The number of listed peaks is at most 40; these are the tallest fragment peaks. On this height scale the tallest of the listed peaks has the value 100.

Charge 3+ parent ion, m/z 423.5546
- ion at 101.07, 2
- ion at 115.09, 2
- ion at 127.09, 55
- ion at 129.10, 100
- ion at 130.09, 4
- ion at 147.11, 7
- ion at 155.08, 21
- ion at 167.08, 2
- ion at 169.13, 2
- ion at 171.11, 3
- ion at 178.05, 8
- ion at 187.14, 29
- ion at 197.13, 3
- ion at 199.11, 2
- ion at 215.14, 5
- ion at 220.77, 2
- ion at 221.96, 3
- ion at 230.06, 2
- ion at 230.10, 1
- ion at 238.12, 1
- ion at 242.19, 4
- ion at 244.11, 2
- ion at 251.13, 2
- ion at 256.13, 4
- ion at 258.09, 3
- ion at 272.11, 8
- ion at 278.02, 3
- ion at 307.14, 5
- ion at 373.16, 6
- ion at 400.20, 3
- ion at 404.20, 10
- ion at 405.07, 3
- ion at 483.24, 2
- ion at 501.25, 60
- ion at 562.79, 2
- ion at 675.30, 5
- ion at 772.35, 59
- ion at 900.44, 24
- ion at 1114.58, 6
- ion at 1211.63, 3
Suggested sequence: GPTIKPC[Propionamide]PPC[Carbamidomethyl]K
Probability correct: 0.90
Modifications: propionamide on C7 and carbamidomethylation on C10
Precursor error: +0.2 ppm
Explained intensity: 92%
Bonds covered: 10 of 10
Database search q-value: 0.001
Precursor neutral mass: 1267.642 Da
Stretches of unproven order: none
Peak identities:
129.10: y1-H2O
501.25: y4
772.35: y6
127.09: a2
187.14: int(TI-CO)
900.44: y7
155.08: b2
404.20: y3
272.11: int(PC[Propionamide])
147.11: y1
1114.58: y9
215.14: int(TI)
307.14: y2
675.30: y5
130.09: y1-NH3
242.19: int(IK)
256.13: b3
197.13: int(TI-H2O)
1211.63: y10
258.09: int(PC[Carbamidomethyl])
171.11: int(PT-CO)
400.20: int(KPC[Propionamide])
483.24: y4-H2O
244.11: int(PC[Propionamide]-CO)
251.13: y4++
199.11: int(PT)
230.10: int(PC[Carbamidomethyl]-CO)
238.12: b3-H2O

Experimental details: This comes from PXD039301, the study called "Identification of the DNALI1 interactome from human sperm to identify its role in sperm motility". The sample analysed here came from Homo sapiens. Sperm lysed in RIPA buffer, immunoprecipitated with anti-DNALI1 or IgG on protein A/G beads, separated by SDS-PAGE, silver stained, in-gel trypsin digested; nanoLC C18 95-min gradient, Orbitrap HCD DDA. The sample: material: sperm; treatment: anti-DNALI1 immunoprecipitation; extract: immunoprecipitate, in-gel digest. The digesting enzyme was trypsin. The data come from Orbitrap Fusion. Fragment peaks have been charge-reduced to 1+ wherever their charge could be determined.